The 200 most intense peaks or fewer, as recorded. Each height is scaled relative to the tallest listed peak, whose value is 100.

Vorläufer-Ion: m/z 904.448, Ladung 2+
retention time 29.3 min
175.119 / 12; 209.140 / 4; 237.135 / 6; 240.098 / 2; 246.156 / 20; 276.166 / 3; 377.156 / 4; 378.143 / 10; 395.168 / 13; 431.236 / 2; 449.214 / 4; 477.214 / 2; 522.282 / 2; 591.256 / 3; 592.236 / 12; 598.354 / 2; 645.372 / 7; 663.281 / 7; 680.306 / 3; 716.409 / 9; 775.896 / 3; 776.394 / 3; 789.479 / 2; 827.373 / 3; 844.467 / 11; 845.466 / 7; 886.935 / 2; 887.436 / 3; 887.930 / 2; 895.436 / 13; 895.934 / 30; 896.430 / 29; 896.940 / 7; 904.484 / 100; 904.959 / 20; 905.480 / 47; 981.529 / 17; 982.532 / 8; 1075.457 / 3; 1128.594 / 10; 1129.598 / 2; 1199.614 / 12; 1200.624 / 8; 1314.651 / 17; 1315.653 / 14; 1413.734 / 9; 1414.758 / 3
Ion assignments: parent-17^2 (895.934) | parent-17^2 M+1 (896.430) | y2 (246.156) | y12 (1314.651) | y9 (981.529) | y12 M+1 (1315.653) | b3 (395.168) | parent-18^2 (895.436) | y11 (1199.614) | b5-17 (592.236) | y1 (175.119) | y8 (844.467) | b3-17 (378.143) | y10 (1128.594) | y7 (716.409) | y13 (1413.734) | y9 M+1 (982.532) | y11 M+1 (1200.624) | parent-17^2 M+2 (896.940) | b6-17 (663.281) | y6 (645.372) | y8 M+1 (845.466) | HV internal (237.135) | b3-18 (377.156) | HV-28 internal (209.140) | y14^2 (775.896) | y14^2 M+1 (776.394) | b5-18 (591.256) | b9-17 (1075.457) | b6 (680.306) | b7 (827.373) | b2-18 (240.098) | y10 M+1 (1129.598) | b4-17 (477.214) | y4 (431.236)
Call: QEHVDAFHQATLANAR [99%]
Molecular formula: C77H118N26O25 | Calculated mass: 1806.8761 Da | Bonds covered: 12 of 15 | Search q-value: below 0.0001 | From protein: Antibiotic biosynthesis monooxygenase family protein (MXAN_2882, Q1D8D0) | Organism: Myxococcus xanthus | Neutral mass: 1806.881 Da | Order not fixed by the main ion series: Q1-E2, T11-L12, A13-N14

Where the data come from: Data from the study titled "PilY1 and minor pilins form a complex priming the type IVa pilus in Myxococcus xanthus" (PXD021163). Source organism: Myxococcus xanthus DK 1622. Sample details: strain: DK1622 derivative. The proteins had been digested by trypsin. The instrument in this experiment was Q Exactive.